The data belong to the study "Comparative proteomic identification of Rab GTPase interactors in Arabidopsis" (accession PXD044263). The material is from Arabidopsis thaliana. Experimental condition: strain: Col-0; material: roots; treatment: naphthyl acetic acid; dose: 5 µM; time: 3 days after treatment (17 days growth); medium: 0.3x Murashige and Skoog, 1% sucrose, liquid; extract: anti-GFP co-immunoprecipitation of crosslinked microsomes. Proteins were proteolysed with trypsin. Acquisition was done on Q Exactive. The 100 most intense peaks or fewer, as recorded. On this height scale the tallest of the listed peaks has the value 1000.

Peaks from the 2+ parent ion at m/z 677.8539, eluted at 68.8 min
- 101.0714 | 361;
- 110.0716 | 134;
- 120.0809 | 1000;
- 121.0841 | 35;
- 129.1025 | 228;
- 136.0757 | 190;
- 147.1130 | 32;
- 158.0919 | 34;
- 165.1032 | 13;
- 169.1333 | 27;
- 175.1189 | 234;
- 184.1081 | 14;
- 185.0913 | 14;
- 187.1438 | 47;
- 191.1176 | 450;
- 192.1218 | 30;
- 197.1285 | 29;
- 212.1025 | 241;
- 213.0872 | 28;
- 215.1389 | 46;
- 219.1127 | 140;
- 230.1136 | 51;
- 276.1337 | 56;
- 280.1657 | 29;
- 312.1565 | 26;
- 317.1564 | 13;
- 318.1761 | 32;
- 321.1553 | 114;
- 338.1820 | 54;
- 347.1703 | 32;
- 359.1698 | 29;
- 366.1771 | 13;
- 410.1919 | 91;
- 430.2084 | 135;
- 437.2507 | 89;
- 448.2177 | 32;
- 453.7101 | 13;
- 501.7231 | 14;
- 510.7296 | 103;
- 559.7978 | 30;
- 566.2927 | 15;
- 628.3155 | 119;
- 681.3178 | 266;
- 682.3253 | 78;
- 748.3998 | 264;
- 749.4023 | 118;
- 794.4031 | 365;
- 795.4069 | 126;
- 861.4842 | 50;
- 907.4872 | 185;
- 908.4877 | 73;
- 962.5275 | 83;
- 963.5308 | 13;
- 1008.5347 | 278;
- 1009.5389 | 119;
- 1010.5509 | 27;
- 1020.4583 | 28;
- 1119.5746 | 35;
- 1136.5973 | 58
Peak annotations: y1 +R 175.12; y2 +Y 338.18; y3 +V 437.25; y4 +E 566.29; y5 +S(fo) 681.32; y6 +L 794.40; y7 +I 907.49; y8 +T 1008.53; y9 +Q 1136.60; b2 +AF 219.11; b3 +Q 347.17; b4 +T 448.22; y1-NH3 158.09; y2-NH3 321.16; y9-NH3 1119.57; y9-H2O²⁺ 559.80; b4-H2O 430.21; a2 191.12; int(TI-CO) 187.14; int(TI-H2O) 197.13; int(QT-H2O) 212.10; int(TI) 215.14; int(QT) 230.11; int(FQ) 276.13; imm. Q 101.07; imm. F 120.08; imm. Y 136.08; imm. F iso1 121.08; a2 iso1 192.12; y5 iso1 682.33; y6 iso1 795.41; y7 iso1 908.49; y8 iso1 1009.54; y8 iso2 1010.55
Interpretation: AFQTILS(fo)EVYR (fairly high, 90%)
Mods: formylation on S7 | Chemical formula: C62H95N15O19 | Mass error: +0.3 ppm | Explained intensity: 77% | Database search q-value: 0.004 | Order not shown by the fragments: A1-F2